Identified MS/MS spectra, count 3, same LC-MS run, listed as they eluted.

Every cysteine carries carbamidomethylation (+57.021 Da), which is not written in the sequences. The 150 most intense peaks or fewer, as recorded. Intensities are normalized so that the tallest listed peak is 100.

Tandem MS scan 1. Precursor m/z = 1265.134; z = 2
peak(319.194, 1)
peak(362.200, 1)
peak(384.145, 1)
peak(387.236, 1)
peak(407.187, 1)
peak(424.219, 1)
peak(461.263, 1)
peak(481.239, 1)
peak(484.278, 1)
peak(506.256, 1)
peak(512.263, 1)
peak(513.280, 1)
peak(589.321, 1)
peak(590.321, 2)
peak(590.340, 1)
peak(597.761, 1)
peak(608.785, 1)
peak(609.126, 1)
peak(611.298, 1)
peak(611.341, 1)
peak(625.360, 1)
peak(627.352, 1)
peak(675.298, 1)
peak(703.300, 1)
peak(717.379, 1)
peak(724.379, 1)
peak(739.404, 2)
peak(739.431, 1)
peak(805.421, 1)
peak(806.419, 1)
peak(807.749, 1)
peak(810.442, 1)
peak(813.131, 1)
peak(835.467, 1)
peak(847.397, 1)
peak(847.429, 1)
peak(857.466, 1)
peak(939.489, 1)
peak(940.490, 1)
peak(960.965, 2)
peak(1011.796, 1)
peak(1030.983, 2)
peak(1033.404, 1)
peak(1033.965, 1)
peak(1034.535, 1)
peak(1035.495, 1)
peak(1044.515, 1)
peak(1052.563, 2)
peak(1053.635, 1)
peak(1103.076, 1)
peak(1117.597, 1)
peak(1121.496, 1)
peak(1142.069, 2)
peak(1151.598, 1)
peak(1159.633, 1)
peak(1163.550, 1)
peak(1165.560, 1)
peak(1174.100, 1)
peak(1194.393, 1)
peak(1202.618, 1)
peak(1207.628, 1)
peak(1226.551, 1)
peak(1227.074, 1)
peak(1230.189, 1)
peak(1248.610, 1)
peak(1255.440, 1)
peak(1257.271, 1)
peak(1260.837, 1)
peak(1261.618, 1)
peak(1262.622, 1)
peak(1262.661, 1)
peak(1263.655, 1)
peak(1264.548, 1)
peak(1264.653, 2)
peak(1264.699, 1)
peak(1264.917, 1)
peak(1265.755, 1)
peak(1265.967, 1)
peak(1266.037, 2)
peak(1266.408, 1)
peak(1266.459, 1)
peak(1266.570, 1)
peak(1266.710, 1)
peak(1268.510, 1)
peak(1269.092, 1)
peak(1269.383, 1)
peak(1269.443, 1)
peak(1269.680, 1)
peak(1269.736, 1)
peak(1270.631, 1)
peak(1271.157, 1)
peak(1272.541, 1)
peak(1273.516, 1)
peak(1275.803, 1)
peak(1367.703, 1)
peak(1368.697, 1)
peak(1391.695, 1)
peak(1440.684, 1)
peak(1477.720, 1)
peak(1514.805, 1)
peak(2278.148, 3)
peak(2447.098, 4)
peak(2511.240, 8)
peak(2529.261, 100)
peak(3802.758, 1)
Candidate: GQLAQLQAELSEVQETSQQVQSK, probability 90%
Mods: none
Backbone bonds with an ion: 11 of 22
Species: Bos taurus
Fragment matches: {"362.20": "y_3+", "461.26": "y_4+", "589.32": "y_5+", "717.38": "y_6+", "1261.62": "y_11+", "1477.72": "y_13+", "611.34": "b_6+", "739.40": "b_7+", "810.44": "b_8+", "939.49": "b_9+", "1052.56": "b_10+", "1367.70": "b_13+", "481.24": "b_5-NH3+", "1034.54": "b_10-H2O+", "2278.15": "b_21-H2O+", "2529.26": "precursor+", "940.49": "b_9+ iso1", "1262.62": "y_11+ iso1", "1368.70": "b_13+ iso1"}

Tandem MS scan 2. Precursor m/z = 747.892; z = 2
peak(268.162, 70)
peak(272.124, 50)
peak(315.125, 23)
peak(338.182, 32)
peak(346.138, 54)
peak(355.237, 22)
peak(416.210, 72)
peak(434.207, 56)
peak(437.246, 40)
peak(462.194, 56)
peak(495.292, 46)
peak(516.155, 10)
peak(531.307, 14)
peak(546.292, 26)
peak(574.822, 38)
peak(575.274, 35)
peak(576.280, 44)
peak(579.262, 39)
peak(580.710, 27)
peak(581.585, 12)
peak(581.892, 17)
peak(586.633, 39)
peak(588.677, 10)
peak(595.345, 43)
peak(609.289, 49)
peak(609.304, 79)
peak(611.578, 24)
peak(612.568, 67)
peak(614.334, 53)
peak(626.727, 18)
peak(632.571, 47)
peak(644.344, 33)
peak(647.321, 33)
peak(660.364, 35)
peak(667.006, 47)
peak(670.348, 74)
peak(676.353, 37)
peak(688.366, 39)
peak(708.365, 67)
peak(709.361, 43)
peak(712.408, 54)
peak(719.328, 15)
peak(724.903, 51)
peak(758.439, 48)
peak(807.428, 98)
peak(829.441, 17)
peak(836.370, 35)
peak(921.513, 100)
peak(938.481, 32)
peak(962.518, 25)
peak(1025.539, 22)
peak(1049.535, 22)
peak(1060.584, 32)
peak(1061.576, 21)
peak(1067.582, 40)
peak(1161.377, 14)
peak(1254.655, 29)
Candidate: AGLDAFLVVGDVYR, probability 99%
Mods: none
Backbone bonds with an ion: 7 of 13
Species: Bos taurus
Fragment matches: {"338.18": "y_2+", "437.25": "y_3+", "609.30": "y_5+", "708.37": "y_6+", "807.43": "y_7+", "1067.58": "y_9+", "575.27": "b_6+", "688.37": "b_7+", "670.35": "b_7-H2O+", "660.36": "a_7+", "272.12": "internal-VGD"}

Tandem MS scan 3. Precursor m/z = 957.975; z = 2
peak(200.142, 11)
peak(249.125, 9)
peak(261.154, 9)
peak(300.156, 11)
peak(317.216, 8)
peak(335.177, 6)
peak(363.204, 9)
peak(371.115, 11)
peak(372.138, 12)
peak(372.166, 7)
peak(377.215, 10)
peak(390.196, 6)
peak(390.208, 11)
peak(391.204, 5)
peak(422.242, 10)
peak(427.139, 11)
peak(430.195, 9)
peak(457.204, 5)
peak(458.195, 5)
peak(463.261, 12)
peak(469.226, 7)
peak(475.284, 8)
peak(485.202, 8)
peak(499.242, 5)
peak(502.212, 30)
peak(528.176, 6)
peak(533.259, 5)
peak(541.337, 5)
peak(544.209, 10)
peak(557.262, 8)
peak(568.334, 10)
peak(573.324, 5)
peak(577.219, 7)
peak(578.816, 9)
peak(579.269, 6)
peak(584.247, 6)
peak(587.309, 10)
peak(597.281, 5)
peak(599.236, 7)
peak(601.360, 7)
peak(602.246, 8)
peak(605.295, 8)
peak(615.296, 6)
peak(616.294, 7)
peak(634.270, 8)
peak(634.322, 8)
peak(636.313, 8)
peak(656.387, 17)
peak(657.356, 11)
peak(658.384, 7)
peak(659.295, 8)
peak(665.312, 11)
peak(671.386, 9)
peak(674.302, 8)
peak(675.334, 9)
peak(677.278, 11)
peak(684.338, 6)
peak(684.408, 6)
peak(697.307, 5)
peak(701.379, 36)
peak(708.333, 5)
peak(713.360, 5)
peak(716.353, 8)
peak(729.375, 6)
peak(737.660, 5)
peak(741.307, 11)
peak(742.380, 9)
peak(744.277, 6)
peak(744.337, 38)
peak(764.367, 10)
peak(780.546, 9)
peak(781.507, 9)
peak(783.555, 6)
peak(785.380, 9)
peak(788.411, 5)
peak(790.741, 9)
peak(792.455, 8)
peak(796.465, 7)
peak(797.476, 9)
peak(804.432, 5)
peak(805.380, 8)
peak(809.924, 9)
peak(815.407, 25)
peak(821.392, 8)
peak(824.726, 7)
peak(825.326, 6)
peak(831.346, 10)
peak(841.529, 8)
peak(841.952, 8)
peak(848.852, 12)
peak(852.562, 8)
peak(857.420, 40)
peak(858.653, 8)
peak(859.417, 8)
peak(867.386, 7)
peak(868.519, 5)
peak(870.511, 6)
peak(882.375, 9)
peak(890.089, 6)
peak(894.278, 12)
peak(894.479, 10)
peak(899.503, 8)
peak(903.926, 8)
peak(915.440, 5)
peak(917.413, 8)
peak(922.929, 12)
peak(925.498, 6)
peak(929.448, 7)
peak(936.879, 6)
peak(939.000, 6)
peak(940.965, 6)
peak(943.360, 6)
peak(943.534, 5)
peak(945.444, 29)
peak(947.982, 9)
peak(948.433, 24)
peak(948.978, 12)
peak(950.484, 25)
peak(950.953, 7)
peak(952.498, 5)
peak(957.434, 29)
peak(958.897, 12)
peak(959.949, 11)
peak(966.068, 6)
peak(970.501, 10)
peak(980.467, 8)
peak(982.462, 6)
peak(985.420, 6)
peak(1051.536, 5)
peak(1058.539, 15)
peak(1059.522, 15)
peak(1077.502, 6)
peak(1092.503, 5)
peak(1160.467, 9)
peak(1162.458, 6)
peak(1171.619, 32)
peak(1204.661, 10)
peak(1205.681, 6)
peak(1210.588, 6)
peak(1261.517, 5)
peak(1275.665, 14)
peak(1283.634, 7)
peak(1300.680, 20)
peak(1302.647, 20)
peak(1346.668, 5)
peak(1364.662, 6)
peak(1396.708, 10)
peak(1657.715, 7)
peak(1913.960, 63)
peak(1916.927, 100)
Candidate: SLDDALELIEDPELTNK, probability 99%
Mods: none
Backbone bonds with an ion: 8 of 16
Species: Bos taurus
Fragment matches: {"261.15": "y_2+", "475.28": "y_4+", "701.38": "y_6+", "945.44": "y_8+", "1058.54": "y_9+", "1171.62": "y_10+", "502.21": "b_5+", "615.30": "b_6+", "744.34": "b_7+", "857.42": "b_8+", "970.50": "b_9+", "587.31": "y_5-NH3+", "1283.63": "y_11-NH3+", "1396.71": "y_12-NH3+", "597.28": "b_6-H2O+", "952.50": "b_9-H2O+", "948.98": "precursor-H2O++", "300.16": "internal-DAL"}

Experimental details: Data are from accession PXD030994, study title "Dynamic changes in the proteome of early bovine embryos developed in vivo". Sample origin: Bos taurus. The study follows proteome changes across preimplantation development of bovine embryos produced in vivo in superovulated, inseminated donor cows. Pools of embryos at successive stages (8-12 cell, morula, compact morula, blastocyst in these runs) were compared by label-free spectral counting, with pairwise comparisons between consecutive stages. Embryo pools lysed, reduced, alkylated and Trypsin/LysC digested with PreOmics iST kit; one embryo-equivalent (~300 ng) on Aurora C18 nanoLC column, 120 min gradient, timsTOF Pro DDA-PASEF; spectral counting quantification. Sample details: strain: Holstein (donor dams); material: pooled embryos; setting: developed in vivo; time: blastocyst. Digestion of the proteins employed trypsin. Acquisition instrument: timsTOF Pro.